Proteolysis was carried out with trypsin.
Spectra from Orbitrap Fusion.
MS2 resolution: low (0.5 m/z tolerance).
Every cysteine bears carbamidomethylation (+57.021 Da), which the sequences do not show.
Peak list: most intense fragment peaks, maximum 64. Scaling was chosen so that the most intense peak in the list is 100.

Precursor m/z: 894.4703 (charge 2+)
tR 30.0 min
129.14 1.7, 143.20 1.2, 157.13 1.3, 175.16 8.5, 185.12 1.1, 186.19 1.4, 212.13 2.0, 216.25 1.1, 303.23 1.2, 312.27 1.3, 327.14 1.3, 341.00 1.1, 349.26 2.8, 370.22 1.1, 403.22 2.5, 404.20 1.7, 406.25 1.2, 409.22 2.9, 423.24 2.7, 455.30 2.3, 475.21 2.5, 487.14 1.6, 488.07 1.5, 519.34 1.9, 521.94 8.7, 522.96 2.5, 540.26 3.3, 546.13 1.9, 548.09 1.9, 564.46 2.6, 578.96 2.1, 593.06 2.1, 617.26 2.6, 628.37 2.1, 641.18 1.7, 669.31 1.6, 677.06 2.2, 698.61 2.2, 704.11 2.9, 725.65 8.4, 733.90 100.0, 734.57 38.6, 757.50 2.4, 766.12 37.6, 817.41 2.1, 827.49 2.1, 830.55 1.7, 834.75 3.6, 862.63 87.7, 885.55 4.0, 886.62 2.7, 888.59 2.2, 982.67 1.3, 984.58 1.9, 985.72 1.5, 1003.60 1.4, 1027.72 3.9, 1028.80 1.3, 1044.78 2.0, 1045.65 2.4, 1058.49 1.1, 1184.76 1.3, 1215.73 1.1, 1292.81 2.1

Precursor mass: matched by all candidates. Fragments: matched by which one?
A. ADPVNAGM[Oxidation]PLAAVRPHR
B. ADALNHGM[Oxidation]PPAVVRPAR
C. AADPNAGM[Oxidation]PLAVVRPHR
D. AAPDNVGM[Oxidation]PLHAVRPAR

Final answer: C, AADPNAGM[Oxidation]PLAVVRPHR.

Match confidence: 0.99
Fragment assignments: 175.16 y1 | 409.22 y3 | 521.94 b6-H2O | 540.26 b6 | 766.12 y14++ | 817.41 y7-NH3 | 834.75 y7 | 885.55 precursor-H2O++ | 1027.72 y9-NH3 | 1028.80 y9-NH3 M+1 | 1044.78 y9